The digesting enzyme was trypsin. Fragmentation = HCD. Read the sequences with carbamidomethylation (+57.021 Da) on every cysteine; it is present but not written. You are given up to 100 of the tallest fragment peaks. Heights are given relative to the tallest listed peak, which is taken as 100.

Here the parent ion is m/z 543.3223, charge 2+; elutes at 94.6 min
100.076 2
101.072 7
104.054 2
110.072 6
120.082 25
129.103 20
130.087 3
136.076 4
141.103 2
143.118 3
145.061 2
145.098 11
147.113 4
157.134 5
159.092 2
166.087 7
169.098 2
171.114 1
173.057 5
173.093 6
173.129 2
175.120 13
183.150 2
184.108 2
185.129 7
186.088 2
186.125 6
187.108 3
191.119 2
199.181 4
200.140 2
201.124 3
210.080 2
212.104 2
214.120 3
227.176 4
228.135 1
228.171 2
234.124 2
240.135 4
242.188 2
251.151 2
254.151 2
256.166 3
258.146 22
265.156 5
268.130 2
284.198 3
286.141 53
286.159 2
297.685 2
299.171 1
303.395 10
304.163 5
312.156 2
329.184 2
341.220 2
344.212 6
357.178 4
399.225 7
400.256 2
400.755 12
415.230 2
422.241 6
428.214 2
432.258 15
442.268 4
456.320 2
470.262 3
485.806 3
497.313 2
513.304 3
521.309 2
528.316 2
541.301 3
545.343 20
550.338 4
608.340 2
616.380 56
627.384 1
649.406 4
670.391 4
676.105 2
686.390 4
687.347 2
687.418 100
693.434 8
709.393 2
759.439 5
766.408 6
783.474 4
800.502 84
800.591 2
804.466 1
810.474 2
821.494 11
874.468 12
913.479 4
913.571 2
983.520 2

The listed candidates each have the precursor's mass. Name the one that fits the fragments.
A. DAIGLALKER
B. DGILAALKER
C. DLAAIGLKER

DGILAALKER, labeled B.

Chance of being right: 99%
Identified fragments: y6 687.418, y7 800.502, y5 616.380, b3 286.141, a3 258.146, y4 545.343, y3 432.258, y1 175.120, y7^2 400.755, b4 399.225, internal LA 185.129, y6^2 344.212, y2 304.163, b2 173.057, internal LA-CO 157.134, y6-NH3 670.391, a5 442.268, internal IL-CO 199.181, internal IL 227.176, y7-NH3 783.474, internal GIL 284.198, internal LAA 256.166, internal GI-CO 143.118, y9^2 485.806, b6 541.301, b5 470.262, a6 513.304, y4-NH3 528.316, internal LK 242.188, a2 145.061, y3-NH3 415.230, b3-H2O 268.130, internal GI 171.114